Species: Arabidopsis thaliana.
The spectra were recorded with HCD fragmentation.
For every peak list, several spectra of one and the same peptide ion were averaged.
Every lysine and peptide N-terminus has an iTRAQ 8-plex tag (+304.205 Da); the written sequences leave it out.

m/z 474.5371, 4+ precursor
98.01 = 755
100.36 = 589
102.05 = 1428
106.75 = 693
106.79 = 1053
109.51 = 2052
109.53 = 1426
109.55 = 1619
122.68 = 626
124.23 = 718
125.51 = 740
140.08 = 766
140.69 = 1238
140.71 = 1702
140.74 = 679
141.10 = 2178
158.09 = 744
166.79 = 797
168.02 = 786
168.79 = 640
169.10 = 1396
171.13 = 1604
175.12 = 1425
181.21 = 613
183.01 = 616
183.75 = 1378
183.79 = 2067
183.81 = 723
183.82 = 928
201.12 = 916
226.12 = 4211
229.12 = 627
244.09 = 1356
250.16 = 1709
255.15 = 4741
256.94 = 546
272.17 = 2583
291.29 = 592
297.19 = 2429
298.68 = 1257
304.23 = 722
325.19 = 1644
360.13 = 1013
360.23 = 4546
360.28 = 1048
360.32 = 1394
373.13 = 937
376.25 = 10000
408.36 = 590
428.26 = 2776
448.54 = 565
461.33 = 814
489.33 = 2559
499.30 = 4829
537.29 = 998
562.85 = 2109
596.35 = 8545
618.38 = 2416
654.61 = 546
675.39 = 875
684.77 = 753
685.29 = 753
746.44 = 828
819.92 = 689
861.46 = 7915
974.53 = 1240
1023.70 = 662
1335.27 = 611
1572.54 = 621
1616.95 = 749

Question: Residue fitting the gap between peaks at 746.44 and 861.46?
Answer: Observed 115.02, residue mass 115.03, matched to aspartate (D).

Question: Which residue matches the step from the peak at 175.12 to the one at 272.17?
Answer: Observed 97.05, residue mass 97.05, matched to proline (P).

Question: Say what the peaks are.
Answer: 175.12 = y1 +R; 272.17 = y2 +P; 428.26 = y4 +GV; 499.30 = y5 +A; 250.16 = y5(2+); 596.35 = y6 +P; 298.68 = y6(2+); 376.25 = b1 +A; 489.33 = b2 +L; 618.38 = b3 +E; 675.39 = b4 +G; 746.44 = b5 +A; 861.46 = b6 +D; 974.53 = b7 +L; 158.09 = y1-NH3; 255.15 = y2-NH3; 461.33 = a2; 141.10 = internal PA-CO; 169.10 = internal PA; 201.12 = internal DL-CO; 226.12 = internal PAG; 229.12 = internal DL; 244.09 = internal GAD; 325.19 = internal PAGV; 373.13 = internal EGAD; 102.05 = imm(E)

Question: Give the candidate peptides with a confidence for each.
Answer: ALEGADLVIIPAGVPR (firm, 99%)

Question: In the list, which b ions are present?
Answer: b1, b2, b3, b4, b5, b6 and b7.

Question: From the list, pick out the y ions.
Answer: y1, y2, y4, y5 and y6.